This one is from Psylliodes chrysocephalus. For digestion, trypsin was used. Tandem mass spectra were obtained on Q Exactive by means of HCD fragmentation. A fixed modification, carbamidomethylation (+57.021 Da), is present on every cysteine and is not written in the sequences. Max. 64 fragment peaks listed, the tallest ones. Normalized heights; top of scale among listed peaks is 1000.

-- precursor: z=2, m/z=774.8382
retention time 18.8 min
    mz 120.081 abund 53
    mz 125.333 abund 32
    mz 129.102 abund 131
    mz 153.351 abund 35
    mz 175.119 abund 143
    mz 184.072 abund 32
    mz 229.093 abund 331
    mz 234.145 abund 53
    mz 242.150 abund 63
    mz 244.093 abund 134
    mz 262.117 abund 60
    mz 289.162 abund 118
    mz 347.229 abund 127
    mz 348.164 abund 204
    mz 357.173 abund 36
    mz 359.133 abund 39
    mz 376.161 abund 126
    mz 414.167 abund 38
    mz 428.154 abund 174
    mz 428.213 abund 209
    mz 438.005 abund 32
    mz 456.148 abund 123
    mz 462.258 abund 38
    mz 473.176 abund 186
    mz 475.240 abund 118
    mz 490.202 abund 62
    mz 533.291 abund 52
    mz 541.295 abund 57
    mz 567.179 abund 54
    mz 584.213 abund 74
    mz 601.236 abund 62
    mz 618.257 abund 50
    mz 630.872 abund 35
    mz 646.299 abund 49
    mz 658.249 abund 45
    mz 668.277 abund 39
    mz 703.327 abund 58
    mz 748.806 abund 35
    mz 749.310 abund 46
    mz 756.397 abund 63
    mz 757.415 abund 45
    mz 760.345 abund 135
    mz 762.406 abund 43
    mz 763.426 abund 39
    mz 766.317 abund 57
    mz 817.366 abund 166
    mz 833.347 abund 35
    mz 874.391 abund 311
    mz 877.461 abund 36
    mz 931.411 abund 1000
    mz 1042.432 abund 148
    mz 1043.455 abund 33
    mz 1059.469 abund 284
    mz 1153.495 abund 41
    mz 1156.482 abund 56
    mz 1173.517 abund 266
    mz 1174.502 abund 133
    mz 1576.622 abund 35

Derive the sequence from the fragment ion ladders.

The precursor is at m/z 774.8382, its charge is 2+, and its neutral mass is 1547.662 Da.

Here is the y series, read from the C-terminus and starting from water plus a proton (19.018):
y1 175.119: +156.101 = R
y2 289.162: +114.043 = N
y3 475.240: +186.078 = W
y5 646.299: +171.059 = maybe G + N; order not shown
y6 703.327: +57.028 = G
y7 760.345: +57.018 = G
y8 817.366: +57.021 = G
y9 874.391: +57.025 = G
y10 931.411: +57.020 = G
y11 1059.469: +128.058 = Q
y12 1173.517: +114.048 = N
MH+ minus the last y ion: 375.15 = a gap, not read here

b ladder (N-terminus first), start = proton (1.007):
b(n) 229.093: +228.086 = maybe M + P, or N + N; order not shown
b(n) 376.161: +147.068 = F
b(n) 490.202: +114.041 = N
b(n) 618.257: +128.055 = Q

That gives [gap 228.086]FNQGGGGG[gap 171.059]WNR; these steps do not settle the rest.

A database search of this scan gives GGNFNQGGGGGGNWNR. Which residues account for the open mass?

The gap of 228.086 is GGN, calculated 228.086.
The gap of 171.059 is GN, calculated 171.064.
Peptide mass: 1547.661 Da (calculated).

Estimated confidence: very high, 99%
Fragment annotation: y10 (931.411), b3 (229.093), y9 (874.391), y11 (1059.469), y12 (1173.517), a4 (348.164), b5-NH3 (473.176), y8 (817.366), y11-NH3 (1042.432), y1 (175.119), y7 (760.345), b4 (376.161), y2 (289.162), y3 (475.240), b6-NH3 (601.236), b5 (490.202), int(NF) (262.117), y6 (703.327), parent-NH3++ (766.317), y12-NH3 (1156.482), imm. F (120.081), b6 (618.257), y5 (646.299), b7-NH3 (658.249), b4-NH3 (359.133)